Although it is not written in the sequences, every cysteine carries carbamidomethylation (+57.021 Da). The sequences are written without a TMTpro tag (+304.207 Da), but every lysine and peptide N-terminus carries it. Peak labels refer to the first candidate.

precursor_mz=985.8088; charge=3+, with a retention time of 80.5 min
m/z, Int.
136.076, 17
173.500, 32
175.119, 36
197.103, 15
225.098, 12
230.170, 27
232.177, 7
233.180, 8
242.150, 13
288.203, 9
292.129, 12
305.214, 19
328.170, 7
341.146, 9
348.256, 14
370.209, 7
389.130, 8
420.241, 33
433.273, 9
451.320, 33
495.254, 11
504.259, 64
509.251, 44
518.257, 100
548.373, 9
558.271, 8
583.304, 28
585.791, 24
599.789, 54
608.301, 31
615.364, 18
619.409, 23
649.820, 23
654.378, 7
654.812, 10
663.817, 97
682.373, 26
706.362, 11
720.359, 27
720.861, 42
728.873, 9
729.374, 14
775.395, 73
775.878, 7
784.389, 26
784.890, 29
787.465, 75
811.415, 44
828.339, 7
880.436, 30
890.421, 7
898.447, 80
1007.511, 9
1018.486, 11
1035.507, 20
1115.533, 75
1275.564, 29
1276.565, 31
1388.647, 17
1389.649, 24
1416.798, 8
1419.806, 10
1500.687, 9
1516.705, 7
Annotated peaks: 518.257 is b6^2, 663.817 is b8^2, 898.447 is b5, 1115.533 is y10, 775.395 is y6, 599.789 is b7^2, 509.251 is b6-H2O^2, 811.415 is b4, 720.861 is b9^2 13C, 175.119 is y1, 420.241 is b1, 1276.565 is b19-NH3^2, 880.436 is b5-H2O, 1275.564 is y11, 784.890 is b10^2 13C, 583.304 is b2, 720.359 is b9^2, 682.373 is b3, 784.389 is b10^2, 1389.649 is y12 13C, 1035.507 is b6, 305.214 is cleaved tag, 615.364 is y5, 136.076 is Y immonium, 1388.647 is y12, 197.103 is SH-CO internal, 242.150 is QL internal, 225.098 is SH internal, 292.129 is YQ internal, 1018.486 is y9, 654.812 is b8-H2O^2, 288.203 is y2, 341.146 is PGAD internal, 1007.511 is a6, 389.130 is CPM internal, 558.271 is y10^2, 1516.705 is y13, 654.378 is a3, 370.209 is QLQ internal, 890.421 is y7, 328.170 is PMV internal, 775.878 is b10-NH3^2
Match: DYVESHYQLQLCPGADCPMVIR
Assignment confidence: near certain
PTMs: only the fixed ones
Protein's organism: Rattus norvegicus
Measured neutral mass: 2954.405 Da
Order not shown by the fragments: G14-A15, P18-V20

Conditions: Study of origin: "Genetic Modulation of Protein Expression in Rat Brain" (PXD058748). Sample source (organism): Rattus norvegicus. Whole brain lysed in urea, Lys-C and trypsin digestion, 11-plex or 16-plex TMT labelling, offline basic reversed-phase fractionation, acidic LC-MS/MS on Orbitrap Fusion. Experimental condition: material: whole brain. The proteins underwent trypsin digestion. The instrument in this experiment was Orbitrap Fusion; ions were fragmented by HCD.